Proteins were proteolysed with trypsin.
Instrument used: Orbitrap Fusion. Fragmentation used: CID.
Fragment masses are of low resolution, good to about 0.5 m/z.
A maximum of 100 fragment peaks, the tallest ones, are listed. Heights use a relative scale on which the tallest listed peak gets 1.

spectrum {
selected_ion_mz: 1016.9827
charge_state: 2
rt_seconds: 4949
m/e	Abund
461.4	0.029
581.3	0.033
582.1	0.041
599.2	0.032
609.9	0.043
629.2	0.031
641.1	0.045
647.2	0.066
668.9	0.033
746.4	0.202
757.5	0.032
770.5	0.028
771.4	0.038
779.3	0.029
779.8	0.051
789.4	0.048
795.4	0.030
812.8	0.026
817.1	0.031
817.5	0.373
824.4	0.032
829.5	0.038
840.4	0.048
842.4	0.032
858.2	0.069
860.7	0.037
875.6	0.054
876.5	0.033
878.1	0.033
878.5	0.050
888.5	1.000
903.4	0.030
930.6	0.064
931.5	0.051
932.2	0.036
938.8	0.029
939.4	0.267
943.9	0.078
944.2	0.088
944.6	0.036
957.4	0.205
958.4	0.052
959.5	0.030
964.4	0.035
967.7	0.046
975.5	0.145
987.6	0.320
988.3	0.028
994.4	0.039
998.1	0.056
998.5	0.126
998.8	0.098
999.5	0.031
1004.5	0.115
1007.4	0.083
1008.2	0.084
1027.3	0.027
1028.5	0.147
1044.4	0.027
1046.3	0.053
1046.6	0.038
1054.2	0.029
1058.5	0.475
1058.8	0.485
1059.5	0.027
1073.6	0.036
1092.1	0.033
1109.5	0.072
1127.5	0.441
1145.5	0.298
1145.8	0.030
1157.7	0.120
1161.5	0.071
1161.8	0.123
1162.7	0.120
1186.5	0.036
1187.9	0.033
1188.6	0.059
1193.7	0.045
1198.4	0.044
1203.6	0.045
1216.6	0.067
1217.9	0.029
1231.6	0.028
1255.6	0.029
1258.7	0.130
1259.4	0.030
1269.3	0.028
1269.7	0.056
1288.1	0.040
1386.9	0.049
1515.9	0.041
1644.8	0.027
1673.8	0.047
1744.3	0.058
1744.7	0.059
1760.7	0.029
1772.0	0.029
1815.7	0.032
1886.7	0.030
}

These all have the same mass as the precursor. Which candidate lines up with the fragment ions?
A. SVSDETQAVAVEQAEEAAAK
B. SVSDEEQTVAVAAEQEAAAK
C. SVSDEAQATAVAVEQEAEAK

Option B.

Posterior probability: 0.99
Matched peaks: 746.4 is y7 | 757.5 is b7-H2O | 817.5 is y8 | 888.5 is y9 | 957.4 is b9-H2O | 975.5 is b9 | 987.6 is y10 | 1008.2 is precursor-H2O 2+ | 1028.5 is b10-H2O | 1046.6 is b10 | 1058.8 is y11 | 1127.5 is b11-H2O | 1145.5 is b11 | 1157.7 is y12 | 1188.6 is a12 | 1216.6 is b12 | 1258.7 is y13 | 1269.7 is b13-H2O | 1386.9 is y14 | 1515.9 is y15 | 1644.8 is y16 | 1673.8 is b16